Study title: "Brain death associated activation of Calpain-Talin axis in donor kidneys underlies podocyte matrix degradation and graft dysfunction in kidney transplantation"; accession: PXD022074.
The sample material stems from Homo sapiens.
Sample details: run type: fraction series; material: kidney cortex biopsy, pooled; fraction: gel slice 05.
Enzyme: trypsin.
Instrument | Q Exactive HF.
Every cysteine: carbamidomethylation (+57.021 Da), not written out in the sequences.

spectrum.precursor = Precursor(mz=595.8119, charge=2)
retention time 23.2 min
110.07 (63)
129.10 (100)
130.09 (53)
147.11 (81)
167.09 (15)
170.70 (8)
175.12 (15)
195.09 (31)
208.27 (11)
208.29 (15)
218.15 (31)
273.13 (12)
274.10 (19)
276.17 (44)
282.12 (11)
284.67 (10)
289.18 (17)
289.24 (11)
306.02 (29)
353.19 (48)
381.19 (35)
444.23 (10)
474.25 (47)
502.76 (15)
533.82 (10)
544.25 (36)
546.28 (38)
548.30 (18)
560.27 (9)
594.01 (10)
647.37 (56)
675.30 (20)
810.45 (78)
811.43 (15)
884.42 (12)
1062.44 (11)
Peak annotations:
m/z 129.10: y1-H2O
m/z 147.11: y1
m/z 810.45: y8
m/z 110.07: immonium H
m/z 647.37: y7
m/z 130.09: y1-NH3
m/z 353.19: a4
m/z 474.25: y9++
m/z 546.28: y11++
m/z 544.25: b5
m/z 381.19: b4
m/z 218.15: y2
m/z 195.09: int. GH
m/z 548.30: y6
m/z 289.18: y3
m/z 167.09: int. GH-CO
m/z 502.76: y10++
m/z 884.42: b9-H2O
m/z 282.12: int. SGH
Matches:
1. VSGHYVTSAAAK	99%
Calculated mass: 1189.6091 Da; Mass error: +0.1 ppm; Explained intensity: 75%; Protein: Cordon-bleu protein-like 1 (COBLL1, Q53SF7); Location: 875-886; Stretches of unproven order: T7-A9